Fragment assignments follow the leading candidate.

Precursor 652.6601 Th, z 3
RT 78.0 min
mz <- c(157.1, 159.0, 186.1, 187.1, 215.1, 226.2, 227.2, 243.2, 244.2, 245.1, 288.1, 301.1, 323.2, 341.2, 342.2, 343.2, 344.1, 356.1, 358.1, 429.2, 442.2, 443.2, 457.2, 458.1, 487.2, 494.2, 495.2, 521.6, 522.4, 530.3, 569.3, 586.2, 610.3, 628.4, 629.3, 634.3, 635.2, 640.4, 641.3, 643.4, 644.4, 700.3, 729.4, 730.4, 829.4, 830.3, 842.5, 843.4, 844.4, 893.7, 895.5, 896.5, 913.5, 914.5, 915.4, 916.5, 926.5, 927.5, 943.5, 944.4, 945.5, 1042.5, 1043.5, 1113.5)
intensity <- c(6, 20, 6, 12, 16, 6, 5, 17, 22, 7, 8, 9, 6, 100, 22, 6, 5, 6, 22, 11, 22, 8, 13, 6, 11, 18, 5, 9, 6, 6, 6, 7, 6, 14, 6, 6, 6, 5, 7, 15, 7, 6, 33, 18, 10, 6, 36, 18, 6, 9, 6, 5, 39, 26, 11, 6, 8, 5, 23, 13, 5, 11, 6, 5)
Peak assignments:
ion	m/z
y3	341.2
y8	913.5
y7	842.5
y6	729.4
y8 iso1	914.5
y2	244.2
y4	442.2
b3	358.1
Imm-W	159.0
y6 iso1	730.4
y7 iso1	843.4
b2	243.2
a2	215.1
b5	643.4
y5	628.4
b4 or y8²⁺	457.2
a4	429.2
b7	829.4
b8-H2O	926.5
y4 iso1	443.2
b5 iso1	644.4
b9	1043.5
b7 iso1	830.3
b6	700.3
y5 iso1	629.3
y3-H2O	323.2
y5-H2O	610.3
y8-H2O	895.5
b8-H2O iso1	927.5
Possible peptides:
- IEDVWGEN[+0.9840]VALTWTPPK	leaning
- IEDVWGENVALTWTPPK isolated at M+1	doubtful
Deamidation and a 13C precursor both add about 1 Da.
Source protein: Myosin-binding protein C, slow-type (MYBPC1, Q00872)
Position in protein: 940-956
Species: Homo sapiens
Neutral mass: 1954.958 Da

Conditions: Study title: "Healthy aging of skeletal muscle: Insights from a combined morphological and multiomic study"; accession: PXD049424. The sample material stems from Homo sapiens. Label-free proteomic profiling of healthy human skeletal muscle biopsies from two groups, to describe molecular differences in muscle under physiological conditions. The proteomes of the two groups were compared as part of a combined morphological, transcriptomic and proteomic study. Cryosections lysed in SDS buffer with sonication, reduced (TCEP), alkylated (IAA), S-Trap trypsin digestion; nano-LC C18 120 min gradient, DIA acquisition on Orbitrap with iRT standards; MaxQuant library-based LFQ. Conditions of this sample: material: skeletal muscle biopsy; clinical group: healthy (no neuromuscular disorder); extract: whole tissue protein lysate, tryptic digest. Digested with trypsin. MS2 spectra: HCD, acquired on Orbitrap Fusion Lumos. Fragment masses are of low resolution, good to about 0.5 m/z.